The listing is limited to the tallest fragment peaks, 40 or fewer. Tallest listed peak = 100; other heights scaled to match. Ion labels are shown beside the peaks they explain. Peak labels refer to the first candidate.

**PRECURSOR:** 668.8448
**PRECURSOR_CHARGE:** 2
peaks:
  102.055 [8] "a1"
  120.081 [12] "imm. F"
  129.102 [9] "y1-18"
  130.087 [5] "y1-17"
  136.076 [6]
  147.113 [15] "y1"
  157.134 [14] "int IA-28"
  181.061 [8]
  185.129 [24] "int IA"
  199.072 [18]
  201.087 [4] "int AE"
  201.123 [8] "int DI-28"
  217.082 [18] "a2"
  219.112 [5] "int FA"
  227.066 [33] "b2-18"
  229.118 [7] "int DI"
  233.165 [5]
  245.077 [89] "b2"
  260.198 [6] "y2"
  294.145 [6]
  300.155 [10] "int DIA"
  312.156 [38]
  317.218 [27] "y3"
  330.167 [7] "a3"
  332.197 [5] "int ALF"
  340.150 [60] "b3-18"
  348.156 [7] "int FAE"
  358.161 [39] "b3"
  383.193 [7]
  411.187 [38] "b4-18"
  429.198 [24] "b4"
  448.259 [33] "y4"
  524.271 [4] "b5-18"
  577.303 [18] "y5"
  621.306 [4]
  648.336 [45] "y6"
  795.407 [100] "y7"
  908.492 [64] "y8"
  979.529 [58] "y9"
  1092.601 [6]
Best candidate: EDIALFAEMGLK 99%
Modifications: none
Formula: C60H97N13O19S
Calculated mass: 1335.6744 Da
Precursor mass error: +0.5 ppm
Explained intensity: 89%
Backbone bonds with an ion: 10 of 11
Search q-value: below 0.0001
Order not shown by the fragments: E1-D2

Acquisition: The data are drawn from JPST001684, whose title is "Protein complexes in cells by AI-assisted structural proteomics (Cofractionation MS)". Sample origin: Bacillus subtilis subsp. subtilis str. 168. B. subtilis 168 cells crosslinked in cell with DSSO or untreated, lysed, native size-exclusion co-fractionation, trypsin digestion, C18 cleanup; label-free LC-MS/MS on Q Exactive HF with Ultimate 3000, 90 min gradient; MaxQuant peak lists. Enzyme: trypsin.